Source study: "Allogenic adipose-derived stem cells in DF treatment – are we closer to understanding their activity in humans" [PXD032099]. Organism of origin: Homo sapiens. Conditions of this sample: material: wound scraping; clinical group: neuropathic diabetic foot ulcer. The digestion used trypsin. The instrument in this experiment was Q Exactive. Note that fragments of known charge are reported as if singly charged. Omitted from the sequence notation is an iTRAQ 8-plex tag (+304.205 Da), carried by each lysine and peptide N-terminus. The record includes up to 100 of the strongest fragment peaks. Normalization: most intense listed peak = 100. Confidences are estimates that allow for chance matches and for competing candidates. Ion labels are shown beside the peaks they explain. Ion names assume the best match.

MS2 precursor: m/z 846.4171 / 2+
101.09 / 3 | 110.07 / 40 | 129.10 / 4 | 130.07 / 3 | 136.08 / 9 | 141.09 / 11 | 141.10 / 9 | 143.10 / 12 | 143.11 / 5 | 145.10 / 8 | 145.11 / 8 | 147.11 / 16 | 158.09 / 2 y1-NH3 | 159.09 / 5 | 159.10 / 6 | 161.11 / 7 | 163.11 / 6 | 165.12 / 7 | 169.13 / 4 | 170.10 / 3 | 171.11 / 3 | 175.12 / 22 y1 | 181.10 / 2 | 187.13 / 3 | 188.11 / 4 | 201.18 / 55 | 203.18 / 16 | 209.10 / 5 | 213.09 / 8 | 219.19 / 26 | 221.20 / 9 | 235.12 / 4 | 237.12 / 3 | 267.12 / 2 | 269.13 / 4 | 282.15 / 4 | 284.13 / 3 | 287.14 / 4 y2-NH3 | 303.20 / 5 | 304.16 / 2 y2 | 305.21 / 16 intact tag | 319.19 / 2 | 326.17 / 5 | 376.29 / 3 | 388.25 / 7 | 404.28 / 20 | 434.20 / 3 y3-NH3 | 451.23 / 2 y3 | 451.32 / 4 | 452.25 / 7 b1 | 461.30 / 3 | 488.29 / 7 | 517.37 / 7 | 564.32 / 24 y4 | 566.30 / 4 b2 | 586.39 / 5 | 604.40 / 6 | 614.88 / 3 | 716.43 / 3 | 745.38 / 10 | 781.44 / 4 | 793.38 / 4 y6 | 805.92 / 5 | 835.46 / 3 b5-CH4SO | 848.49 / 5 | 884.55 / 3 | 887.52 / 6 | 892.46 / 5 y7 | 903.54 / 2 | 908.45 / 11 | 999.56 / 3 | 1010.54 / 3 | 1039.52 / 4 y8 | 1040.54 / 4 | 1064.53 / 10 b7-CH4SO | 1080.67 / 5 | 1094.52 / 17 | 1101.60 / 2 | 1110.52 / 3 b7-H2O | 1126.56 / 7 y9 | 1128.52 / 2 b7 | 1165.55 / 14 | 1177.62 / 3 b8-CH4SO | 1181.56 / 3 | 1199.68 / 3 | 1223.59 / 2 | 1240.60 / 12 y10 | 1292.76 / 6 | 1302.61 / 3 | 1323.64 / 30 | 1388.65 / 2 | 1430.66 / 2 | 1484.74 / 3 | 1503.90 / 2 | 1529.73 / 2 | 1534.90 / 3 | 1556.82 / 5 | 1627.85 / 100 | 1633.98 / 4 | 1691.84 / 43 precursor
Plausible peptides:
1. M[Oxidation]NSFVNDIFER (prob. 0.90)
Mods: oxidation on M1 | Theoretical neutral mass: 1690.8292 Da | Precursor error: -5.6 ppm | Share of listed intensity explained: 22% | Bond coverage: 9 of 10 | Neutral mass: 1690.820 Da | Stretches of unproven order: N6-D7